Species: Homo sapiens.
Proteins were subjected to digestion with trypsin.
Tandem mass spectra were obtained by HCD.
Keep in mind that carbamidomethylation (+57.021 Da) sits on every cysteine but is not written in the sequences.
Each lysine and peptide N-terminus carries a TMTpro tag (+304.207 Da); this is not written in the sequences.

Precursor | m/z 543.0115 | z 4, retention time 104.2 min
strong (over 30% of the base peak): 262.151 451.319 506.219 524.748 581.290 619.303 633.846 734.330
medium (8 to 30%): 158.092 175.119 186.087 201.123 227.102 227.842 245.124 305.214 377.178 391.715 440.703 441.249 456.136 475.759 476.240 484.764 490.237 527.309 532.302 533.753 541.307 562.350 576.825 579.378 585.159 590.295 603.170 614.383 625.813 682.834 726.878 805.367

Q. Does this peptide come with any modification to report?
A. Yes, this peptide carries phosphorylation on S3.

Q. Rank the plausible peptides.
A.
- RHS(ph)DVSLANADLEDSR | 99%

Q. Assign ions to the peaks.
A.
m/z 175.12: y1
m/z 262.15: y2
m/z 377.18: y3
m/z 506.22: y4
m/z 619.30: y5
m/z 734.33: y6
m/z 805.37: y7
m/z 440.70: b4^2
m/z 490.24: b5^2
m/z 533.75: b6^2
m/z 590.30: b7^2
m/z 625.81: b8^2
m/z 682.83: b9^2
m/z 158.09: y1-NH3
m/z 245.12: y2-NH3
m/z 391.72: b4-H3PO4^2
m/z 441.25: b5-H3PO4^2
m/z 484.76: b6-H3PO4^2
m/z 524.75: b6-H2O^2
m/z 541.31: b7-H3PO4^2
m/z 581.29: b7-H2O^2
m/z 576.83: b8-H3PO4^2
m/z 633.85: b9-H3PO4^2
m/z 726.88: b11-H3PO4^2
m/z 186.09: int. AN
m/z 201.12: int. SL
m/z 305.21: cleaved tag

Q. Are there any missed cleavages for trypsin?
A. Missed sites: 1, after R1.

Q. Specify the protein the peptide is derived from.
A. Regulating synaptic membrane exocytosis protein 2 (RIMS2, Q9UQ26), residues 398 to 413.

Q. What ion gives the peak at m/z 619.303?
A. At m/z 619.303 the ion is y5, which denotes the last 5 residues (LEDSR), charge 1+.

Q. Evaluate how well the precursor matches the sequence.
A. Calculated m/z 543.0119 implies an error of -0.7 ppm.